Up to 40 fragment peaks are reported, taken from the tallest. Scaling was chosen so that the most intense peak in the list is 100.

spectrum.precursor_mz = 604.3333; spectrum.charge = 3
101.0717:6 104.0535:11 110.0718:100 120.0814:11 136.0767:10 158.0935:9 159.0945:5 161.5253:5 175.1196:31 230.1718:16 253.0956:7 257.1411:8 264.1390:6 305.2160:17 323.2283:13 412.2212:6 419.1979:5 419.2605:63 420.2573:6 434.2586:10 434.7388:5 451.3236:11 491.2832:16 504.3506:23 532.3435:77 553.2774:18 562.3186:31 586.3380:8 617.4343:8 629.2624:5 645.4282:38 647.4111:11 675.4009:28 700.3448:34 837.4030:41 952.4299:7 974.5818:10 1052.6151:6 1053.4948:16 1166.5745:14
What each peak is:
175.1196: y(1) +R
553.2774: y(4) +QYS
700.3448: y(5) +F
837.4030: y(6) +H
952.4299: y(7) +D
1053.4948: y(8) +T
1166.5745: y(9) +L
419.2605: b(1) +(tmtpro)-N
532.3435: b(2) +I
645.4282: b(3) +L
974.5818: b(6) +LTD
158.0935: y(1)-17
504.3506: a(2)
617.4343: a(3)
253.0956: int(DH)
101.0717: Q immonium
110.0718: H immonium
120.0814: F immonium
136.0767: Y immonium
305.2160: intact tag
Putative IDs:
1. (tmtpro)-NILLTDHFQYSR - 99%
Modifications: a TMTpro tag on the N-terminus | Matched intensity: 72% | Bond coverage: 9 of 11 | Measured neutral mass: 1809.978 Da | Stretches of unproven order: Q9-S11

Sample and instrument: The sample was obtained from Mus musculus. Sample conditions: material: medial prefrontal cortex. The digestion used trypsin. Instrument: Orbitrap Fusion Lumos.